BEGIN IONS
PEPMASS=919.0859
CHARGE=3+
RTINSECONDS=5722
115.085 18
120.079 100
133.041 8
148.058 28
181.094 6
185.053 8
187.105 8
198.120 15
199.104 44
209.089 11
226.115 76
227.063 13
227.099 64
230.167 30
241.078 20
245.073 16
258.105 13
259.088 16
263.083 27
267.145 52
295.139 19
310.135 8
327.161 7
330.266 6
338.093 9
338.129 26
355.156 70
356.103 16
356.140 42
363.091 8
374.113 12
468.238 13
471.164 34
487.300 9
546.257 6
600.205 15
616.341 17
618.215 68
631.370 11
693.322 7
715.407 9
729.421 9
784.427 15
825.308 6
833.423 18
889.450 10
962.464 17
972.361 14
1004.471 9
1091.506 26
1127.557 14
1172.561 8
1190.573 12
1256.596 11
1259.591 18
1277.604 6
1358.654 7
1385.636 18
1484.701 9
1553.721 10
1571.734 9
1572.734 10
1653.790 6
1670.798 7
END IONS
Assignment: FFSDC(+57.02)LK(+229.16)EEVSVLPQEPEEDE
Estimated confidence: confident
PTMs: carbamidomethylation on C5 and a TMT 6/10/11-plex tag on K7
Elemental formula: C118[13C]4H184N25[15N]O44S
Monoisotopic mass: 2754.2785 Da
Order taken from the database: S3-K7, P14-E16, P17-E19
Peak labels: 148.058 -> y1; 263.083 -> y2; 618.215 -> y5; 972.361 -> y8; 295.139 -> b2; 1127.557 -> b7; 1256.596 -> b8; 1385.636 -> b9; 693.322 -> b9++; 1484.701 -> b10; 1571.734 -> b11; 1670.798 -> b12; 245.073 -> y2-H2O; 374.113 -> y3-H2O; 600.205 -> y5-H2O; 1553.721 -> b11-H2O; 267.145 -> a2; 338.129 -> int. EPE-H2O; 355.156 -> int. PQE; 356.140 -> int. EPE; 363.091 -> int. SDC(+57.02); 468.238 -> int. LPQE; 471.164 -> int. PEED; 616.341 -> int. K(+229.16)EE; 631.370 -> int. C(+57.02)LK(+229.16); 715.407 -> int. K(+229.16)EEV; 729.421 -> int. LK(+229.16)EE; 120.079 -> immonium F; 133.041 -> immonium C(cam); 230.167 -> tag ion; 1572.734 -> b11 isotope

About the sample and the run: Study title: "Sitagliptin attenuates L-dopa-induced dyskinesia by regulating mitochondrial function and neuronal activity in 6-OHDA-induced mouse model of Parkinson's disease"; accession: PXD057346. The analysed material came from Mus musculus. Experimental condition: run type: fraction series; material: striatum; mixed conditions: vehicle + L-dopa and sitagliptin + L-dopa; fraction: fraction 05. The peptides come from proteins digested with trypsin. Mass spectrometer: Orbitrap Exploris 240. Fragmentation method: HCD.